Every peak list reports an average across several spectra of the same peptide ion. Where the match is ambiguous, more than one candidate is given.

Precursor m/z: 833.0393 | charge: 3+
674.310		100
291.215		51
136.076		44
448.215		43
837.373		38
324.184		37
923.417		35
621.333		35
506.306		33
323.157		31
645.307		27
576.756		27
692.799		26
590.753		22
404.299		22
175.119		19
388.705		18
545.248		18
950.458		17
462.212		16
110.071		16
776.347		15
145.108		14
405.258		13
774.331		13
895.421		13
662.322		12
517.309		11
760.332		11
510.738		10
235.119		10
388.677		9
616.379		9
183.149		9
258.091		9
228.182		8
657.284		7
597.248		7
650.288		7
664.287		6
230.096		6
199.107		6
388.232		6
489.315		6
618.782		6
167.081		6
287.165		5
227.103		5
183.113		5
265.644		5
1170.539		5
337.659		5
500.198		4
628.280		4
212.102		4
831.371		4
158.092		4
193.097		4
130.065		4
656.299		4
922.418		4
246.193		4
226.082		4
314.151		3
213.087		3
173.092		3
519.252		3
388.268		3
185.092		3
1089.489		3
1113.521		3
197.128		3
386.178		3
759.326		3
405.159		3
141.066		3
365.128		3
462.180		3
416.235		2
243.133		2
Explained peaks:
  136.076 Y immonium
  145.108 cleaved tag
  158.092 y1-NH3
  175.119 y1
  199.107 internal PE-CO
  227.103 internal PE
  230.096 internal PC(cam)-CO
  258.091 internal PC(cam)
  265.644 b3++
  314.151 b4-H2O++
  323.157 b4++
  337.659 y6++
  365.128 internal C(cam)FG
  386.178 internal RND
  388.677 b5++
  405.159 internal FPC(cam)
  416.235 b2
  448.215 y4
  462.180 internal PC(cam)FG
  462.212 b6++
  500.198 internal PEGTD
  510.738 b7++
  590.753 b8++
  628.280 b4-NH3
  645.307 b4
  656.299 y6-H2O
  657.284 y6-NH3
  664.287 b9++
  674.310 y6
  692.799 b10++
  759.326 b5-NH3
  774.331 b11++
  776.347 b5
  837.373 y7
  895.421 a6
  923.417 b6
  950.458 y8
  1113.521 y9
  1170.539 y10
Potential peptides:
* (itraq4)-DRNDMFPC(cam)FGYLYPEGTDR 0.99
Explained intensity: 57%

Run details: The sample analysed here came from Plasmodium falciparum. Acquired with HCD fragmentation.